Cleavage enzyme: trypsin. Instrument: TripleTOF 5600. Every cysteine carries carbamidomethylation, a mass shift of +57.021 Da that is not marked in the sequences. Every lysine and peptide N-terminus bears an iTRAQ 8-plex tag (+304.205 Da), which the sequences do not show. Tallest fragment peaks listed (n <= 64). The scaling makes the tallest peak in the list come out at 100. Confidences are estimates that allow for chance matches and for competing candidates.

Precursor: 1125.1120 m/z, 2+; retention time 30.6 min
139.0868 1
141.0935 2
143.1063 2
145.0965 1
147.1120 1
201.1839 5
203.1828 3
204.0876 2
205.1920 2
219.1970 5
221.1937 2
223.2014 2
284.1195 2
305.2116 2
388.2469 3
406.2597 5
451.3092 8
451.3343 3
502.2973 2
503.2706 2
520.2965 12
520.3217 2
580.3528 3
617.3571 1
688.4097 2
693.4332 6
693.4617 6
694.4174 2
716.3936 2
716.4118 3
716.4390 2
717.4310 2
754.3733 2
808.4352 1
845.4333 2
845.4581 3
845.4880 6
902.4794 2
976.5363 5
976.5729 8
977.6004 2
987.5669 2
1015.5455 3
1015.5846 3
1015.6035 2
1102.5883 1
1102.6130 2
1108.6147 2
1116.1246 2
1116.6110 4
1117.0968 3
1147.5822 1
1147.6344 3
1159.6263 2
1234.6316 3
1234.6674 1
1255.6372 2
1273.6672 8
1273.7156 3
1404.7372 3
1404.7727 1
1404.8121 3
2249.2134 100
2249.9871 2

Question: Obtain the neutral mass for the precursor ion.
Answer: 2248.209 Da, the result of (m/z minus 1.00728) times 2.

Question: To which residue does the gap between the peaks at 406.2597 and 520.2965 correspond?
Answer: gap=114.0368; residue=asparagine (N); residue mass=114.0429

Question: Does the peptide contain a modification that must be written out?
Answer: No modifications to list.

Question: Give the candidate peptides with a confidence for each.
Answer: TNPVEGLSGNPADLEK
Match confidence: secure

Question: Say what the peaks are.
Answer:
y1 +K	451.31
y2 +E	580.35
y3 +L	693.43
y6 +PAD	976.57
y8 +GN	1147.63
y9 +S	1234.67
y11 +GL	1404.77
b1 +T	406.26
b2 +N	520.30
b3 +P	617.36
b4 +V	716.41
b5 +E	845.46
b6 +G	902.48
b7 +L	1015.58
b8 +S	1102.61
b9 +G	1159.63
b10 +N	1273.67
y13-NH3(2+)	808.44
b2-H2O	502.30
b2-NH3	503.27
b10-H2O	1255.64
precursor-H2O(2+)	1116.12
precursor-NH3(2+)	1116.61
precursor	2249.21
tag ion	305.21

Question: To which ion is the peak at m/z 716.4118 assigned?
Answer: Ion: b4. m/z: 716.4118. Corresponds to the first 4 residues (TNPV), charge 1+.

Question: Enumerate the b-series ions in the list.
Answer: b1, b2, b3, b4, b5, b6, b7, b8, b9 and b10.